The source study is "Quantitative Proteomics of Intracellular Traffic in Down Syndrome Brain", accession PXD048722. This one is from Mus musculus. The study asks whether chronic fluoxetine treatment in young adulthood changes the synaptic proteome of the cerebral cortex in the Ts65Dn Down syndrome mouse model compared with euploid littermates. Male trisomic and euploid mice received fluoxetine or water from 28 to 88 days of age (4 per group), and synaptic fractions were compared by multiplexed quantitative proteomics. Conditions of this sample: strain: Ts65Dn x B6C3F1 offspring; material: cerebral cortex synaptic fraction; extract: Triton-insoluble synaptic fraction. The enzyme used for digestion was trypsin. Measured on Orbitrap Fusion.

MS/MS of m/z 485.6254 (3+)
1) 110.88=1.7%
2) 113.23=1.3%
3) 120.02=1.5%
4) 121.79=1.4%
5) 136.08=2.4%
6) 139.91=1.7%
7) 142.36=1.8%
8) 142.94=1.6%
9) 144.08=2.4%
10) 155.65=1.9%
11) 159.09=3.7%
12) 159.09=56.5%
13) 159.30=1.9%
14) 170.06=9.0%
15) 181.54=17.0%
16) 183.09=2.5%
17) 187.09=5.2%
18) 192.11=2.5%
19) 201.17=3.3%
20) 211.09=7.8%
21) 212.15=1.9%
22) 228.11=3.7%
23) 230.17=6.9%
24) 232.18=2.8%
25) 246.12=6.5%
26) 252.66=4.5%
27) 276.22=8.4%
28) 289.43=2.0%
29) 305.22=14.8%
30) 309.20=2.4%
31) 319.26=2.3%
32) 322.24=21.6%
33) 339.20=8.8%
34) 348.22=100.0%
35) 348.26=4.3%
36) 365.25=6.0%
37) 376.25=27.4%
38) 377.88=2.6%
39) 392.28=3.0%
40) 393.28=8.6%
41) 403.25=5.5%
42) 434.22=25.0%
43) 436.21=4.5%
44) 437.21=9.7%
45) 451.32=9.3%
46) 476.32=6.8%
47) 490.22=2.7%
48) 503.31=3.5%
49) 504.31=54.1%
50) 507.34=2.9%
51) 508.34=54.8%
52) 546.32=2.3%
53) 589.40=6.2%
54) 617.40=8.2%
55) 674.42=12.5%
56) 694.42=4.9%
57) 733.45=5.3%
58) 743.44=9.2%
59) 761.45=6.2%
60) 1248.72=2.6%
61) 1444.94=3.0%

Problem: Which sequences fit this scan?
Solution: [+304.2071]-AQLGSWGK[+304.2071]
Estimated confidence: near certain
Close rivals: n/a

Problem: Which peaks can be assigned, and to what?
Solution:
  159.09 immonium W
  305.22 intact tag
  339.20 y3-NH3²⁺
  348.26 a1
  376.25 b1
  451.32 y1
  476.32 a2
  504.31 b2
  508.34 y2
  589.40 a3
  617.40 b3
  674.42 b4
  694.42 y3
  733.45 a5
  743.44 b5-H2O
  761.45 b5

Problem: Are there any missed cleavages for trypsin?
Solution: No site was missed.